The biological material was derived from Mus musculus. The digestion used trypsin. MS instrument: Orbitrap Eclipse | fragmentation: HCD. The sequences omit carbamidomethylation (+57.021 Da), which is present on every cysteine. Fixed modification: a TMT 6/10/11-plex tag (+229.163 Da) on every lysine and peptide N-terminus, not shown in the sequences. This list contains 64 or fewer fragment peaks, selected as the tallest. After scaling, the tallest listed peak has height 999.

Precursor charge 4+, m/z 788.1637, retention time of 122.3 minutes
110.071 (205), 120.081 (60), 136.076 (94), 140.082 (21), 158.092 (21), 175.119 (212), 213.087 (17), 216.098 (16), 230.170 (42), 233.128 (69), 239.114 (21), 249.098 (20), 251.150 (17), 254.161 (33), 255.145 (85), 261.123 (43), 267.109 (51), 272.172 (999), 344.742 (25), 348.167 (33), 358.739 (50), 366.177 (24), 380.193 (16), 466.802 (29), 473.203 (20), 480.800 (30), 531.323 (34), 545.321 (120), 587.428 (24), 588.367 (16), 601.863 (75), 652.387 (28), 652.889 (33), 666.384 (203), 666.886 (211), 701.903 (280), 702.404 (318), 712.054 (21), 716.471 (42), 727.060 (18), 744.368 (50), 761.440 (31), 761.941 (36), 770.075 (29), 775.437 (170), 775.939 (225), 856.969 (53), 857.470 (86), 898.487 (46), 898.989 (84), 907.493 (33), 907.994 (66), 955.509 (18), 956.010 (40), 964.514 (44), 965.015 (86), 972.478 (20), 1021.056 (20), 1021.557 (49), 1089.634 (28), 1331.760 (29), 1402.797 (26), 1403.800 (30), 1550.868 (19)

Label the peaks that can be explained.
175.119 y1 +R
272.172 y2 +P
744.368 y6
972.478 y8 +EV
587.428 b1 +K
716.471 b2 +E
358.739 b2^2
480.800 b4^2 +PF
1089.634 b5 +E
545.321 b5^2
601.863 b6^2 +L
1331.760 b7 +E
666.384 b7^2
1402.797 b8 +A
701.903 b8^2
775.437 b9^2 +F
856.969 b10^2 +Y
907.493 b11^2 +T
964.514 b12^2 +N
1021.056 b13^2 +L
158.092 y1-NH3
254.161 y2-H2O
255.145 y2-NH3
898.487 b11-H2O^2
955.509 b12-H2O^2
956.010 b12-NH3^2
213.087 internal PD
216.098 internal TN
233.128 internal PY-CO
239.114 internal HE-CO
249.098 internal HE-H2O
251.150 internal LH
261.123 internal PY
267.109 internal HE
348.167 internal HEV-H2O
366.177 internal HEV
380.193 internal LHE
473.203 internal PYPD
110.071 H immonium
120.081 F immonium
136.076 Y immonium
230.170 tag ion
666.886 b7^2 iso1
702.404 b8^2 iso1
775.939 b9^2 iso1
857.470 b10^2 iso1
898.989 b11-H2O^2 iso1
907.994 b11^2 iso1
965.015 b12^2 iso1
1403.800 b8 iso1

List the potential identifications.
* KEPFELEAFYTNLHEVPYPDPR (very strong)